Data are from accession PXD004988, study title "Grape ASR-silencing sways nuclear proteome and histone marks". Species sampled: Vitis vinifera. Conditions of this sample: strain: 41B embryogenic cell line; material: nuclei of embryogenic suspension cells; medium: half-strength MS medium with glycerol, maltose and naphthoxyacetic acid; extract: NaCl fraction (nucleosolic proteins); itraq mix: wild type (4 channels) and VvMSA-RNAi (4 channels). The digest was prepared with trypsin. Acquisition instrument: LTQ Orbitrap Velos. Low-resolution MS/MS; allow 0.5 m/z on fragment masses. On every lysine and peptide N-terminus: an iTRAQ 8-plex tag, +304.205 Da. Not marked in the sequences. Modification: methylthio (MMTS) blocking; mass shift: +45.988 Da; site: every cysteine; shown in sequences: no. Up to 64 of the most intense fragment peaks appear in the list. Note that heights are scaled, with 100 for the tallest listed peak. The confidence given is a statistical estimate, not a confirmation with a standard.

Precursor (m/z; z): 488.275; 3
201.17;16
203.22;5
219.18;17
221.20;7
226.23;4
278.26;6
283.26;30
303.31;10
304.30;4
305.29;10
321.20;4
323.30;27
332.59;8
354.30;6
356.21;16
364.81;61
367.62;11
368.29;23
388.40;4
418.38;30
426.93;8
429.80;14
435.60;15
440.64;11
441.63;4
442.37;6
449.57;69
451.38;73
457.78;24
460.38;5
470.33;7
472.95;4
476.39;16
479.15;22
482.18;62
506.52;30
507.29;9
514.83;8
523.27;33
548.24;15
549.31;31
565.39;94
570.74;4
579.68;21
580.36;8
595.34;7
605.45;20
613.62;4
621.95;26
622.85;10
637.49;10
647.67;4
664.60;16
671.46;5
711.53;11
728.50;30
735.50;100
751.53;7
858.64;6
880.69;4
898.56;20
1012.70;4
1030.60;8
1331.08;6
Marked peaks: 735.50 [b4], 565.39 [y2], 451.38 [y1], 449.57 [b5++], 482.18 [precursor-H2O+++], 364.81 [y3++], 523.27 [y6++], 549.31 [b2], 418.38 [b1], 728.50 [y3], 283.26 [y2++], 457.78 [y5++], 368.29 [b4++], 898.56 [b5], 711.53 [y3-NH3], 1012.70 [b6], 226.23 [y1++]
Candidate: IMN[+0.9840]AYNK
Est. probability: 99%
Mods: deamidation on N3 | Elemental formula: C51[13C]14H107N15[15N]2O18S | Intensity explained: 59% | Neutral mass: 1461.803 Da | Residues the ladder does not order: N3-A4